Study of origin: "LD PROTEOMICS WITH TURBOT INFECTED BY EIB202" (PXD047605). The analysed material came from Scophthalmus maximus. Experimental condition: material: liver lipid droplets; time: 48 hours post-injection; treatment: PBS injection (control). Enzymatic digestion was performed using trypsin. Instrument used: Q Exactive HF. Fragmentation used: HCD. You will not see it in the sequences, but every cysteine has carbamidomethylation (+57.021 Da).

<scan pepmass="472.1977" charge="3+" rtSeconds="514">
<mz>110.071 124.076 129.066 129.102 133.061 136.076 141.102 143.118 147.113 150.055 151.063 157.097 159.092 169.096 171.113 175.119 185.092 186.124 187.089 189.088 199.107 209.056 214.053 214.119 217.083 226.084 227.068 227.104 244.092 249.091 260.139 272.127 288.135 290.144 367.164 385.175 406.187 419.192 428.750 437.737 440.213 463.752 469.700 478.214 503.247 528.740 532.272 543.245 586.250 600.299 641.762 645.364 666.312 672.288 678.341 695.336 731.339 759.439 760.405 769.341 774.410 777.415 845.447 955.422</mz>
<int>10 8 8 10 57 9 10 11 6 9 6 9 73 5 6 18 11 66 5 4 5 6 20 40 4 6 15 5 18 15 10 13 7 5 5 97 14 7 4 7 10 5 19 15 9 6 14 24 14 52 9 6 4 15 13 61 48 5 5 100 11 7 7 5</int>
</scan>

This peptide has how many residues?
11 residues long.

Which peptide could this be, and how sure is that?
DQDTWPEHCAR
Conf.: 0.99
Not ruled out: none close

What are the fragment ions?
175.119 y1; 406.187 y3; 543.245 y4; 272.127 y4²⁺; 672.288 y5; 769.341 y6; 385.175 y6²⁺; 955.422 y7; 478.214 y7²⁺; 528.740 y8²⁺; 586.250 y9²⁺; 244.092 b2; 469.700 y7-NH3²⁺; 641.762 y10-NH3²⁺; 226.084 b2-H2O; 227.068 b2-NH3; 189.088 int DT-CO; 199.107 int PE-CO; 217.083 int DT; 227.104 int PE; 260.139 int TW-CO; 288.135 int TW; 110.071 immonium H; 159.092 immonium W

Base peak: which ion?
The peak at m/z 769.341 comes from y6, that is, the last 6 residues (PEHCAR), charge 1+.

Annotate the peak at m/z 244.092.
That's b2 at m/z 244.092, in other words the first 2 residues (DQ), charge 1+.

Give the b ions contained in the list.
b2.

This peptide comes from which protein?
Fibrinogen C-terminal domain-containing protein (LOC118320014, A0A8D3DQC0), residues 170 to 180 (other genes whose proteins hold it: 4).